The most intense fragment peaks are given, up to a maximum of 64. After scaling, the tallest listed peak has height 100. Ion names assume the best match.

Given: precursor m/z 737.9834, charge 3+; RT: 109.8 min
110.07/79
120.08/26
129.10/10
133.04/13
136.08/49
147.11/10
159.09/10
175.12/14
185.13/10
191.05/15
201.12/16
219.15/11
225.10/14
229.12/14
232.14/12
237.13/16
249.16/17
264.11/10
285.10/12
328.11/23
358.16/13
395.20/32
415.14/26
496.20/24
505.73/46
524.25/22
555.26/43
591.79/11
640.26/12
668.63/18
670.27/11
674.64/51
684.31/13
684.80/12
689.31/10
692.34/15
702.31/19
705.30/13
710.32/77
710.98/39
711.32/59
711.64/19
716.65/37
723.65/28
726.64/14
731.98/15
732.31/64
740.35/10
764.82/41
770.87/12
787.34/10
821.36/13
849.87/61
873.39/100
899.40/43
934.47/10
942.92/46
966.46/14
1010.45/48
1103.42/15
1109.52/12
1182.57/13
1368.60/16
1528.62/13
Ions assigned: 175.12 [y1 +R], 232.14 [y2 +G], 395.20 [y3 +Y], 524.25 [y4 +E], 710.32 [y5 +W], 873.39 [y6 +Y], 1010.45 [y7 +H], 505.73 [y7(2+)], 1109.52 [y8 +V], 555.26 [y8(2+)], 1368.60 [y11 +GSD], 684.80 [y11(2+)], 1528.62 [y12 +C(cam)], 764.82 [y12(2+)], 821.36 [y13(2+) +I], 849.87 [y14(2+) +G], 899.40 [y15(2+) +V], 942.92 [y16(2+) +S], 674.64 [y17(3+) +H], 191.05 [b1 +(carb)-M(ox)], 328.11 [b2 +H], 415.14 [b3 +S], 684.31 [b6 +VGI], 1103.42 [b10], 670.27 [b12(2+) +VH], 264.11 [b2-64], 496.20 [b4-18], 716.65 [prec-64(3+)], 731.98 [prec-18(3+)], 732.31 [prec-17(3+)], 225.10 [int HS], 237.13 [int VH], 110.07 [H immonium], 133.04 [C(cam) immonium], 136.08 [Y immonium], 159.09 [W immonium]
Peptide call: (carb)-M(ox)HSVGIC(cam)GSDVHYWEYGR [0.99]
Chemical formula: C95H134N28O30S2
Matched intensity: 71%
Bond coverage: 15 of 17
Organism: Homo sapiens
Stretches of unproven order: G8-D10

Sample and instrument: Sample source (organism): Homo sapiens. The sample: material: FFPE prostate tissue; extract: whole cell protein extract; method: super-SILAC spike-in, SAX fractionation, Q Exactive. The protease here was trypsin. Fragmentation mode: HCD.